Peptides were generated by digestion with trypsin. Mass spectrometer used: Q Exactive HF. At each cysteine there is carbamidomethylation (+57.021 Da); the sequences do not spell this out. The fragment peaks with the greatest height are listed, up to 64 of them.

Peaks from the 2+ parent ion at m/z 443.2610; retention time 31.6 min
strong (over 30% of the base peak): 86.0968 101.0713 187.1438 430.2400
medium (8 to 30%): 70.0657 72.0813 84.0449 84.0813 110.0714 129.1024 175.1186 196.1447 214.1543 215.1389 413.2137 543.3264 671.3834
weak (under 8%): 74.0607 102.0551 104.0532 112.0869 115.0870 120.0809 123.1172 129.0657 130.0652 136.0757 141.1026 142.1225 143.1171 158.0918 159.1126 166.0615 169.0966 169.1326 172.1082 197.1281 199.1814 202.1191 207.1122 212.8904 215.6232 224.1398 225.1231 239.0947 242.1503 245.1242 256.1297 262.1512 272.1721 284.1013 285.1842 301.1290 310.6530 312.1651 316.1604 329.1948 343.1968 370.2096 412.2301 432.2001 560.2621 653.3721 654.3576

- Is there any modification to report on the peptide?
  No, none.

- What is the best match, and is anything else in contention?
  TIQIPASR
Certainty: 0.99

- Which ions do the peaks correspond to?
  187.1438 is a2+, 86.0968 is imm(L/I), 430.2400 is y4+, 101.0713 is imm(Q), 671.3834 is y6+, 70.0657 is imm(P), 175.1186 is y1+, 215.1389 is b2+, 543.3264 is y5+, 214.1543 is internal IQ-CO, 413.2137 is y4-NH3+, 84.0449 is imm(Q-NH3), 197.1281 is b2-H2O+, 215.6232 is y4++, 343.1968 is b3+, 654.3576 is y6-NH3+, 242.1503 is internal IQ, 112.0869 is imm(R-NH3), 169.0966 is internal PA, 653.3721 is y6-H2O+, 158.0918 is y1-NH3+, 74.0607 is a1+, 141.1026 is internal PA-CO, 245.1242 is y2-NH3+, 412.2301 is y4-H2O+, 207.1122 is y4-NH3++, 256.1297 is internal PAS, 262.1512 is y2+, 316.1604 is y3-NH3+

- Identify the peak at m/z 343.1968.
  m/z: 343.1968 | Ion: b3+ | Description: the first 3 residues (TIQ), charge 1+

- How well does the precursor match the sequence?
  The calculated m/z comes out at 443.2613, for an error of -0.6 ppm.

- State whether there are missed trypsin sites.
  Zero.